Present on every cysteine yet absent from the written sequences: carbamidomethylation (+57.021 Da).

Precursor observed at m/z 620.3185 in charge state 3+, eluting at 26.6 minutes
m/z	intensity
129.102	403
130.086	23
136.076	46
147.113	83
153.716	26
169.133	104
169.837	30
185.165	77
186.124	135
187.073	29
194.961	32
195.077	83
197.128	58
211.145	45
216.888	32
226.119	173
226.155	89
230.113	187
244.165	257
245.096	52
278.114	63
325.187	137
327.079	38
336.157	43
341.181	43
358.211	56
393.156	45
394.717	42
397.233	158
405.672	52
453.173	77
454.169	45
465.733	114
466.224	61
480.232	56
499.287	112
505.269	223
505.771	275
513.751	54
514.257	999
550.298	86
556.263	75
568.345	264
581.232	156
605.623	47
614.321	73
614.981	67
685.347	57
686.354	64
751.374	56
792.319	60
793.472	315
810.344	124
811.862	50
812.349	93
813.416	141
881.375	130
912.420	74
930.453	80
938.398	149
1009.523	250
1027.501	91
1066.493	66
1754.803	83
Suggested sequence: [Acetyl]-ASDHQTQAGKPQPLNPK (confidence 0.99)
Mods: acetylation on the N-terminus | Chemical formula: C79H127N25O27 | Explained intensity: 34% | Cleavages seen: 10 of 16 | From protein: Beta-crystallin B2 (Crybb2, P62696) | Location: 2-18 | Measured neutral mass: 1857.934 Da | Residues the ladder does not order: A1-H4, T6-Q7, P11-Q12, P13-L14
Fragment matches:
mz,ion
147.113,y1
244.165,y2
358.211,y3
568.345,y5
397.233,y7(2+)
453.173,b4
581.232,b5
810.344,b7
405.672,b7(2+)
881.375,b8
938.398,b9
1066.493,b10
751.374,b14(2+)
129.102,y1-H2O
130.086,y1-NH3
226.155,y2-H2O
341.181,y3-NH3
614.321,precursor-H2O(3+)
325.187,internal-PLN
550.298,internal-PQPLN

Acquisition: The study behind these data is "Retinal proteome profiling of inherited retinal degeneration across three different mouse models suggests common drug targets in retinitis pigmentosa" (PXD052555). Species of origin: Mus musculus. Retinal proteomes of inherited retinal degeneration mouse models were compared with age- and sex-matched wild-type mice to find shared disease pathways and possible drug targets in retinitis pigmentosa. This set holds the rd10 cohort reared in darkness to postnatal day 28, then moved to cyclic light and sampled at postnatal day 38, with 6 rd10 and 6 wild-type retinas analysed by data-dependent acquisition. Experimental condition: material: retina; genotype: Pde6b rd10 homozygous; health: retinitis pigmentosa model; time: postnatal day 38; setting: dark rearing to postnatal day 28, then cyclic light rearing for 9 days; sex: male. The peptides result from digestion with trypsin. Measured on Q Exactive (HCD).